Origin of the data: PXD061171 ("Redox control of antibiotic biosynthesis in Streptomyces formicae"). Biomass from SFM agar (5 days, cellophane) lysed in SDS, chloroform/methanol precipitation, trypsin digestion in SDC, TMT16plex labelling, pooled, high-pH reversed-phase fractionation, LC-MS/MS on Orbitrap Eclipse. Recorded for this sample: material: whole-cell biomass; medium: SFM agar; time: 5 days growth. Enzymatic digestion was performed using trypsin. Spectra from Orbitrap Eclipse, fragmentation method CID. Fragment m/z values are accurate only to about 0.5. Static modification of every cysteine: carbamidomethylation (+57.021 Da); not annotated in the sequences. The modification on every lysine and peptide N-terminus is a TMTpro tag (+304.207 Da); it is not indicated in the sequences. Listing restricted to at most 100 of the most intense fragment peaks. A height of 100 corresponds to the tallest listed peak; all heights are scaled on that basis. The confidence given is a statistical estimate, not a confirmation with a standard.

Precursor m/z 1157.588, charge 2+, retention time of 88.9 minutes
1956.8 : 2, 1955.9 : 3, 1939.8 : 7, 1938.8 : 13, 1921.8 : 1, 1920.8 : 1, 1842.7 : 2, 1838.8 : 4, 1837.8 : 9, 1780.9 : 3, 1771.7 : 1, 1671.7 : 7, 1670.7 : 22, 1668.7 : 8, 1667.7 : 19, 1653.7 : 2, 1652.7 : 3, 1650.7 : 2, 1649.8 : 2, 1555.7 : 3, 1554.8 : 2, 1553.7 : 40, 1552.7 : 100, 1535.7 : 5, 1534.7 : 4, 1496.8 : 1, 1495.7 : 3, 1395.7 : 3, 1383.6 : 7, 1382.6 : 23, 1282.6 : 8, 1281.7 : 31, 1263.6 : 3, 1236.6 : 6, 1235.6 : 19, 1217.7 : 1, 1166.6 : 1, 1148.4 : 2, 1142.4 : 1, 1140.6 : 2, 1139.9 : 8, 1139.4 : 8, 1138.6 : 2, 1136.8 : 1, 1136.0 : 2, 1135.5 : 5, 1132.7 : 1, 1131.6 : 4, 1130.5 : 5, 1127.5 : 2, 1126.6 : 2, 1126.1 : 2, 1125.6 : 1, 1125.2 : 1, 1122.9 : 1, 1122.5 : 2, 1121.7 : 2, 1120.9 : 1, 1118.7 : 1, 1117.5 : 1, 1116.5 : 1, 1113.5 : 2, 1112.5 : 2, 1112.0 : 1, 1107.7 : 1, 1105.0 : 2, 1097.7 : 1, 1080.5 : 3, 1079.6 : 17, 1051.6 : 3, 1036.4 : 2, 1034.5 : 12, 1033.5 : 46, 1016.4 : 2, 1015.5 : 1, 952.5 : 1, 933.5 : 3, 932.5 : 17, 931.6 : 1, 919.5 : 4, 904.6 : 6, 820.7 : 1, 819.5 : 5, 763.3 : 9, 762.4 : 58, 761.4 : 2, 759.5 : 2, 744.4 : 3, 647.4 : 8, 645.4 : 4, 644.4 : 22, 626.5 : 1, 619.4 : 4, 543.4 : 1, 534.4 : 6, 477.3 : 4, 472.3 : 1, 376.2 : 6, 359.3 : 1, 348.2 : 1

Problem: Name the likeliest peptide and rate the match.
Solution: ATGIDGLFSDNCDTALLAR
Confidence: 99%

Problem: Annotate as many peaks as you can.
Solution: 359.3 [y3+]; 376.2 [b1+]; 472.3 [y4+]; 477.3 [b2+]; 534.4 [b3+]; 619.4 [a4+]; 644.4 [y6+]; 645.4 [y6+ M+1]; 647.4 [b4+]; 744.4 [b5-H2O+]; 759.5 [y7+]; 762.4 [b5+]; 763.3 [b5+ M+1]; 819.5 [b6+]; 904.6 [a7+]; 919.5 [y8+]; 932.5 [b7+]; 933.5 [b7+ M+1]; 1016.4 [y9-NH3+]; 1033.5 [y9+]; 1034.5 [y9+ M+1]; 1051.6 [a8+]; 1079.6 [b8+]; 1080.5 [b8+ M+1]; 1130.5 [y10-H2O+]; 1166.6 [b9+]; 1235.6 [y11+]; 1236.6 [y11+ M+1]; 1263.6 [b10-H2O+]; 1281.7 [b10+]; 1282.6 [b10+ M+1]; 1382.6 [y12+]; 1383.6 [y12+ M+1]; 1395.7 [b11+]; 1495.7 [y13+]; 1496.8 [y13+ M+1]; 1534.7 [y14-H2O+]; 1535.7 [y14-NH3+]; 1552.7 [y14+]; 1553.7 [y14+ M+1]; 1555.7 [b12+]; 1652.7 [b13-H2O+]; 1667.7 [y15+]; 1668.7 [y15+ M+1]; 1670.7 [b13+]; 1671.7 [b13+ M+1]; 1780.9 [y16+]; 1837.8 [y17+]; 1838.8 [y17+ M+1]; 1842.7 [b15+]; 1938.8 [y18+]; 1939.8 [y18+ M+1]; 1955.9 [b16+]; 1956.8 [b16+ M+1]

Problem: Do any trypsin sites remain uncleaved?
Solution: Zero missed sites.

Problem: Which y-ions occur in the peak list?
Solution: y3, y4, y6, y7, y8, y9, y11, y12, y13, y14, y15, y16, y17 and y18.